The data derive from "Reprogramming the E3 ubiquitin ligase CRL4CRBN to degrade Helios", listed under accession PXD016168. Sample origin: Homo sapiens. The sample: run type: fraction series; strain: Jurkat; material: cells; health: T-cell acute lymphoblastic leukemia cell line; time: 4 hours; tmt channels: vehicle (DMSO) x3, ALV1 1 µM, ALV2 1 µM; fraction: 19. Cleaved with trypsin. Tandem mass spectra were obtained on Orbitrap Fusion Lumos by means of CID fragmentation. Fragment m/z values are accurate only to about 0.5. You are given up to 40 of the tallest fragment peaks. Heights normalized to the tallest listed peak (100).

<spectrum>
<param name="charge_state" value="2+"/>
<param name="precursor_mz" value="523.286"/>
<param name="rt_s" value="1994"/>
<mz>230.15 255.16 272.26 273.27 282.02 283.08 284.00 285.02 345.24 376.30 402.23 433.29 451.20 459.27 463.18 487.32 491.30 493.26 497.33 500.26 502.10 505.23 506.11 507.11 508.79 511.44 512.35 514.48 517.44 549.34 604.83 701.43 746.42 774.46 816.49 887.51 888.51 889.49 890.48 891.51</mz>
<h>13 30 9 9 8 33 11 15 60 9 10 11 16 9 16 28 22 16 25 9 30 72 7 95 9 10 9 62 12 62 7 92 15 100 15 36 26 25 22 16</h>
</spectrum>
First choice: (tmt)-DGFPQPR
Match confidence: highly likely
Formula: C44[13C]4H73N12[15N]O13 | Calculated mass: 1044.5555 Da | Intensity explained: 43% | Bonds covered: 4 of 6 | Protein match: Zinc finger MYM-type protein 4 (ZMYM4, Q5VZL5) | Protein's organism: Homo sapiens | Observed mass: 1044.557 Da
Explained peaks:
* 272.26 = y2 +PR
* 497.33 = y4 +PQ
* 701.43 = y6 +GF
* 345.24 = b1 +(tmt)-D
* 402.23 = b2 +G
* 549.34 = b3 +F
* 774.46 = b5 +PQ
* 255.16 = y2-NH3
* 746.42 = a5
* 514.48 = p-H2O++